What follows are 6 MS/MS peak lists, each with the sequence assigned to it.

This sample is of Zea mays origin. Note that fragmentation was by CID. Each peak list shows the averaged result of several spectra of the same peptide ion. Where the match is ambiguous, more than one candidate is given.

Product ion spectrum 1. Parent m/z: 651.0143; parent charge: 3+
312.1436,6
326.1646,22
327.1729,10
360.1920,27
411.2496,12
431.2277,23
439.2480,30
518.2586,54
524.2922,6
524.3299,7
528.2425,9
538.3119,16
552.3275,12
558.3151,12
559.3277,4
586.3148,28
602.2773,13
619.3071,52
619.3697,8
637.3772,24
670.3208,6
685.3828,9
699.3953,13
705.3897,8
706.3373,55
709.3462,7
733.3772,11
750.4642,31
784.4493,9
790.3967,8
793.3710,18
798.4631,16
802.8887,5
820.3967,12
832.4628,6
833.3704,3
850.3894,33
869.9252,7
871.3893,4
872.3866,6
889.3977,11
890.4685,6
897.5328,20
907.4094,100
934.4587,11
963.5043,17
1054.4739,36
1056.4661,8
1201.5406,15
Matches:
  LVVPDLLFFGGSSTSAGAGR: 0.99
PTMs: none
Bond coverage: 14 of 19
Order taken from the database: L1-V2, P4-D5, G17-R20
Fragment ions:
y11	907.4094
y8	706.3373
y6	518.2586
y7	619.3071
y12	1054.4739
y10	850.3894
b7	750.4642
PDLL internal	439.2480
PDLLF internal	586.3148
y4	360.1920
b6	637.3772
y5	431.2277
PDL internal	326.1646
b8	897.5328
y9	793.3710
y13	1201.5406
y7-NH3	602.2773
y17²⁺	820.3967
y11-H2O	889.3977
PDLLFF internal	733.3772
PDL internal isotope	327.1729
b6-H2O	619.3697
y18²⁺	869.9252
b5	524.2922
y10-NH3	833.3704

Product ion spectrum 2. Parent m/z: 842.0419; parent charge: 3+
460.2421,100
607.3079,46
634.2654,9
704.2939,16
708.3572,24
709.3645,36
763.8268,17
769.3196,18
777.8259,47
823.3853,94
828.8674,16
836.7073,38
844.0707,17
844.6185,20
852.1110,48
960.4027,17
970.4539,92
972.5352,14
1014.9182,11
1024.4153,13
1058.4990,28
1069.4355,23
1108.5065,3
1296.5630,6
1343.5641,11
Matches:
  LSHADGATADELDEEFDTFPSTR: 0.90
PTMs: none
Bond coverage: 7 of 22
Order taken from the database: L1-L12, P20-R23
Fragment ions:
y4	460.2421
y7	823.3853
y8	970.4539
b15²⁺	777.8259
y5	607.3079
y6	708.3572
b14-H2O²⁺	704.2939
y11	1343.5641
b13	1296.5630

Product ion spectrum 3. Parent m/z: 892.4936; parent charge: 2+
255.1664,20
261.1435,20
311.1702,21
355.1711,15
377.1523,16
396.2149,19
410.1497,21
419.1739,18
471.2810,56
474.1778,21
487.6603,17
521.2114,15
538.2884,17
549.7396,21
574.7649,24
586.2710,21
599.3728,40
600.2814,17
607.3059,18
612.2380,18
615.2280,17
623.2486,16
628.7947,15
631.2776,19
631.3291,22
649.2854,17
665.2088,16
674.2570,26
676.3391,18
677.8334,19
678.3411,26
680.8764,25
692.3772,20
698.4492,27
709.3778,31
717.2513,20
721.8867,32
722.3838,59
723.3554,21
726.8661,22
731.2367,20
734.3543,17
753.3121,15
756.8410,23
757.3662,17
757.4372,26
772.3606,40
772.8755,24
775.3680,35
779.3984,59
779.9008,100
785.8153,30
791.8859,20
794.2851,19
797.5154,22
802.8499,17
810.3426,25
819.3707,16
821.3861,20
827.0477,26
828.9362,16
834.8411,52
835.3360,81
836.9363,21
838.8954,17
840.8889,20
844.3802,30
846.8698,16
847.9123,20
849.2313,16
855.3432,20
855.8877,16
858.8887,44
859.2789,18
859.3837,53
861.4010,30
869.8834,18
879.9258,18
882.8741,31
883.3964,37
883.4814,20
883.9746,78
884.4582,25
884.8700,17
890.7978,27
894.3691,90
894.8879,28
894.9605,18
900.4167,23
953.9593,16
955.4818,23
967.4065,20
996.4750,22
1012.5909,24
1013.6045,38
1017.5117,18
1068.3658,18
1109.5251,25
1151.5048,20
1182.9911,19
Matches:
  LIN[+0.9840]SDEVQSVVKPINK: 0.90
  LINSDEVQ[+0.9840]SVVKPINK: 0.10
The peaks do not settle the modification site.
PTMs: deamidation on N3
Bond coverage: 8 of 15
Order taken from the database: S4-V7, P13-K16
Fragment ions for the first candidate:
y14²⁺ isotope	779.9008
parent-NH3²⁺	883.9746
y14²⁺	779.3984
y4	471.2810
y5	599.3728
b7	772.3606
b8-NH3	883.3964
y13²⁺	721.8867
y6	698.4492
y9	1012.5909
b8	900.4167
y7	797.5154
parent-H2O²⁺	883.4814

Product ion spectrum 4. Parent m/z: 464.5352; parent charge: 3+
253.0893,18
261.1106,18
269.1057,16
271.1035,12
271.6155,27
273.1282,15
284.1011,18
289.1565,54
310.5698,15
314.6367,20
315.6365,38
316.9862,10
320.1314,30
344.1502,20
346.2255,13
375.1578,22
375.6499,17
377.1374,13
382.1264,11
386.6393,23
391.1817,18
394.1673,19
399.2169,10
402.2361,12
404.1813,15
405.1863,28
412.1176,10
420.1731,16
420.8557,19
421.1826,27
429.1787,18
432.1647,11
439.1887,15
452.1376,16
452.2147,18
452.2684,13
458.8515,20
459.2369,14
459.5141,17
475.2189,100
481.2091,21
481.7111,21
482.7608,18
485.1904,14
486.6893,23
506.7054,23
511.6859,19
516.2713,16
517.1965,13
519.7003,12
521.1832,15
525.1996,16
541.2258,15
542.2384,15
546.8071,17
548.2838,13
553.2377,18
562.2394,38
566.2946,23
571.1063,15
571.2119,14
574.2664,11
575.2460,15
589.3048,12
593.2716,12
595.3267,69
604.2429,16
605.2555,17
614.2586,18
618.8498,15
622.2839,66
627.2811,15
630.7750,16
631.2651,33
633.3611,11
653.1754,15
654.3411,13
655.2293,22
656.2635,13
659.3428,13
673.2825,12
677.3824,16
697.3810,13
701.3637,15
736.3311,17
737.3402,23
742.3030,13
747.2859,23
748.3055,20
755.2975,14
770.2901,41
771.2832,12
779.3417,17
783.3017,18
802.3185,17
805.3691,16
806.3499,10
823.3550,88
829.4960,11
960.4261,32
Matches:
  MHYHSNFADNR: 0.99
PTMs: none
Bond coverage: 9 of 10
Order taken from the database: N10-R11
Fragment ions:
y4	475.2189
y7	823.3550
y5	622.2839
y2	289.1565
b6	770.2901
y9²⁺	562.2394
y8	960.4261
y10³⁺ isotope	421.1826
y9³⁺	375.1578
parent-NH3³⁺	458.8515
y10³⁺	420.8557
y9-H2O²⁺	553.2377
y6	736.3311
y5-NH3	605.2555
b2	269.1057
y10²⁺	630.7750
y3	404.1813
b5	656.2635
b6-NH3²⁺	377.1374
a6	742.3030
b6 isotope	771.2832
b3	432.1647
y7-NH3	806.3499

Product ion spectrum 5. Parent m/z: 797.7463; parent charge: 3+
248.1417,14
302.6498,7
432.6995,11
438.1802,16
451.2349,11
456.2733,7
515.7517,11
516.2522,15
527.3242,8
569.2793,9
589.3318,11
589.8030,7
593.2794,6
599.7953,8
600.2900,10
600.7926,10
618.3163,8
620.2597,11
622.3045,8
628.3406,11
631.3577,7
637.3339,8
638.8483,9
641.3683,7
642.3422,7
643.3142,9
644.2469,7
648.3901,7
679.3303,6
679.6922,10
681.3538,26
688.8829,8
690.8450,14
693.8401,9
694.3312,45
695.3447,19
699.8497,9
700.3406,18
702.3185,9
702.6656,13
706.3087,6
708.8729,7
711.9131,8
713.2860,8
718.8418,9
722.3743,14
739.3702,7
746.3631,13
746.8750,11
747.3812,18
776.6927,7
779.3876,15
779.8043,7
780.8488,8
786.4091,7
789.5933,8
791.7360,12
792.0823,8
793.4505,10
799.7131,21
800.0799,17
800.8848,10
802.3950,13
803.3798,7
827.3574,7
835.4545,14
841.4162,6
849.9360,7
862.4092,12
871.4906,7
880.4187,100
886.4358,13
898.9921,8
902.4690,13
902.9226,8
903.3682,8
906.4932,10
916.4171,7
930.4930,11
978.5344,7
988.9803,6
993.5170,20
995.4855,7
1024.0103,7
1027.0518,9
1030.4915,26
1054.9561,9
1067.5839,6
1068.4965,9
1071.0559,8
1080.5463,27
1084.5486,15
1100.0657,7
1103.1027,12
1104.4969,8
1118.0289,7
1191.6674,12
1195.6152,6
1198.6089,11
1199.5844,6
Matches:
  NHWPPLGVEPALSLWYDAVAR: 0.99
PTMs: none
Bond coverage: 10 of 20
Order taken from the database: N1-W3, P4-G7, P10-A11, Y16-A18, V19-R21
Fragment ions:
y7	880.4187
y6	694.3312
y9	1080.5463
y12²⁺	681.3538
b9	1030.4915
y8	993.5170
y6 isotope	695.3447
b14-H2O²⁺	747.3812
b3	438.1802
b13-H2O²⁺	690.8450
b7	802.3950
y7-H2O	862.4092
parent-H2O³⁺	791.7360
b11	1198.6089
b8²⁺	451.2349
b9²⁺	515.7517
b11²⁺ isotope	600.2900
b11²⁺ 2nd isotope	600.7926
b13²⁺	699.8497
parent-NH3³⁺	792.0823
b11²⁺	599.7953
y14-H2O²⁺	786.4091
b18²⁺	1024.0103
b20-H2O²⁺	1100.0657

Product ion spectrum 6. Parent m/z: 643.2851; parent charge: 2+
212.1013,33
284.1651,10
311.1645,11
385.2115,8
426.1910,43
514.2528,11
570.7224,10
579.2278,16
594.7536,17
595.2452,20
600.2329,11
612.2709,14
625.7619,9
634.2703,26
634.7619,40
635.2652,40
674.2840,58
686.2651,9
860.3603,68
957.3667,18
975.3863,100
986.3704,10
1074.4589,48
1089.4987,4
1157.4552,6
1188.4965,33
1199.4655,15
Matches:
  PNVDWC[+57.0215]ETHK: 0.99
PTMs: carbamidomethylation on C6
Bond coverage: 8 of 9
Order taken from the database: H9-K10
Fragment ions:
y7	975.3863
y6	860.3603
y5	674.2840
y8	1074.4589
b4	426.1910
parent-NH3²⁺ isotope	635.2652
parent-NH3²⁺	634.7619
b2	212.1013
y9	1188.4965
parent-H2O²⁺	634.2703
b5-NH3	595.2452
y7-H2O	957.3667
y9²⁺	594.7536
b5	612.2709
y4	514.2528
b3	311.1645
y2	284.1651
y3	385.2115